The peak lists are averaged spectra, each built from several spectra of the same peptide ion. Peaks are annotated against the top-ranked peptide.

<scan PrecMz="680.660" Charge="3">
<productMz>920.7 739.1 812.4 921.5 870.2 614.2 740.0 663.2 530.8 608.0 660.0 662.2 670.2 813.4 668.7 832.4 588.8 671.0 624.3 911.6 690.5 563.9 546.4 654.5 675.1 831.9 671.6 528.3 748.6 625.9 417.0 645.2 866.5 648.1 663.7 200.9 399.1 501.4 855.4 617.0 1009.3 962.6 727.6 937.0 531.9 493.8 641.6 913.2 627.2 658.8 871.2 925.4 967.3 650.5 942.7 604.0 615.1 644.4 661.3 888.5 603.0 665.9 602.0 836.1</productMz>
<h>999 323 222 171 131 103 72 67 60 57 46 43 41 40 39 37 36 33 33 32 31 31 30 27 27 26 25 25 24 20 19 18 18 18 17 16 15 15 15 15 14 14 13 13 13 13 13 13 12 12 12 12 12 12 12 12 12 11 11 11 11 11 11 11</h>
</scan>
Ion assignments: 530.8 [y9++] | 690.5 [y12++ +GFD] | 739.1 [y13++ +P] | 812.4 [y14++ +F] | 870.2 [y15++ +D] | 920.7 [y16++ +T] | 614.2 [y16+++] | 911.6 [y16-H2O++] | 624.3 [b11-H2O++] | 660.0 [b12-H2O++]
Top hit: TVTDFPGFDERADAETLR (good)
Chemical formula: C88H134N24O32; Explained intensity: 60%; Backbone bonds with an ion: 6 of 17; Protein: Annexin A5 (ANXA5, P08758); Position in protein: 8-25

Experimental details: Source organism: Homo sapiens. The method of fragmentation was CID. Fragment tolerance: 0.5 m/z.